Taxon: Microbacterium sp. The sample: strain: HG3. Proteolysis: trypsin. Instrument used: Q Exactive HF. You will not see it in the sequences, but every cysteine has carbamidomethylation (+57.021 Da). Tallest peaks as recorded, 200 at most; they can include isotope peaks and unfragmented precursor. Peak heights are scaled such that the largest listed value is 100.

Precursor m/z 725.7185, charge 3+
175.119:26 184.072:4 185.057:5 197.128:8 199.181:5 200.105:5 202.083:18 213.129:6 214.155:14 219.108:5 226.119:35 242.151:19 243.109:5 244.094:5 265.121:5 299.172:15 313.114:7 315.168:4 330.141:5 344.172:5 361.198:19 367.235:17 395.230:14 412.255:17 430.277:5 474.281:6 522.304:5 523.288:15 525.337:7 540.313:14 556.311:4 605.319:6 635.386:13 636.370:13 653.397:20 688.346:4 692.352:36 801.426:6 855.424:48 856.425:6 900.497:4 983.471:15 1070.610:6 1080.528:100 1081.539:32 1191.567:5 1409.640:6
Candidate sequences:
  QLGIQLISNQPQYSMLWR [0.99]
PTMs: none | Formula: C98H155N27O27S | Backbone bonds with an ion: 14 of 17 | Precursor neutral mass: 2174.134 Da | Residues whose order the peaks leave open: Q1-L2, S8-Q10
Fragment annotation:
- 175.119: y1
- 361.198: y2
- 474.281: y3
- 605.319: y4
- 692.352: y5
- 855.424: y6
- 983.471: y7
- 1080.528: y8
- 1409.640: y11
- 242.151: b2
- 299.172: b3
- 412.255: b4
- 540.313: b5
- 653.397: b6
- 344.172: y2-NH3
- 1191.567: y9-NH3
- 395.230: b4-NH3
- 522.304: b5-H2O
- 523.288: b5-NH3
- 635.386: b6-H2O
- 636.370: b6-NH3
- 214.155: a2
- 184.072: internal SN-H2O
- 202.083: internal SN
- 226.119: internal QP
- 243.109: internal NQ
- 315.168: internal ISN
- 330.141: internal SNQ
- 856.425: y6 iso1
- 1081.539: y8 iso1